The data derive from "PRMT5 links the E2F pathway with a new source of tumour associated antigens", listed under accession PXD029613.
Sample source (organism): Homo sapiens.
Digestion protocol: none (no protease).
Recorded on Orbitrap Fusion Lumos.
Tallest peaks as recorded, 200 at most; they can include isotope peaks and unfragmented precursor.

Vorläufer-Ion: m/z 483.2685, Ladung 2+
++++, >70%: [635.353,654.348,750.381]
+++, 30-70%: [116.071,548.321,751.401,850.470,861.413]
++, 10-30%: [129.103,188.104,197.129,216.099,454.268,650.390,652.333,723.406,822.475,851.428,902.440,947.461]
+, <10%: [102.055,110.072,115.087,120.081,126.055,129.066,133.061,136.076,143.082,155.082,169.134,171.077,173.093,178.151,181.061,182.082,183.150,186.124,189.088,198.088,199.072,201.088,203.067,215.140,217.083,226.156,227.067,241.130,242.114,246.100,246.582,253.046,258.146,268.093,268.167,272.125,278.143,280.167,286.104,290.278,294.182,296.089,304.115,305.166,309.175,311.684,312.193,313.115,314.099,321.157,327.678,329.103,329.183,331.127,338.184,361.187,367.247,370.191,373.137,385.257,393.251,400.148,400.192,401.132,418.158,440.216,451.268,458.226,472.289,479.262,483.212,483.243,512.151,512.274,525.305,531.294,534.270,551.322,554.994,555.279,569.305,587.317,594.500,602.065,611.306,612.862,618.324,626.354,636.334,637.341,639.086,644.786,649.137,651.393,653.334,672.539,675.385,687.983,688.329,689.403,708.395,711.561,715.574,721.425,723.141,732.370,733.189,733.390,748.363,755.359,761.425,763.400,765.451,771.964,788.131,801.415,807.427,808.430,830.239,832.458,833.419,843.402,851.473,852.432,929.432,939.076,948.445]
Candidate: AEKEPVPVP (99%)
Modified residues: none; Calculated mass: 964.5229 Da; Backbone bonds with an ion: 7 of 8; From protein: NudC domain-containing protein 3 (NUDCD3, Q8IVD9); Order taken from the database: A1-E2
What each peak is: [(116.071, "y1"), (215.140, "y2"), (312.193, "y3"), (765.451, "y7"), (201.088, "b2"), (329.183, "b3"), (458.226, "b4"), (555.279, "b5"), (278.143, "b5 2+"), (654.348, "b6"), (327.678, "b6 2+"), (751.401, "b7"), (850.470, "b8"), (197.129, "y2-H2O"), (294.182, "y3-H2O"), (393.251, "y4-H2O"), (440.216, "b4-H2O"), (636.334, "b6-H2O"), (733.390, "b7-H2O"), (832.458, "b8-H2O"), (173.093, "a2"), (626.354, "a6"), (723.406, "a7"), (822.475, "a8"), (454.268, "internal KEPV"), (102.055, "Imm-E"), (637.341, "b6-H2O iso1"), (851.473, "b8 iso1")]
Looks chimeric with: NTDSPLRY [z=2] - y1 182.082, b2 216.099, b3 331.127, y2 338.184, b4 418.158, y3 451.268, y4 548.321, y5 635.353, y6 750.381, y7 851.428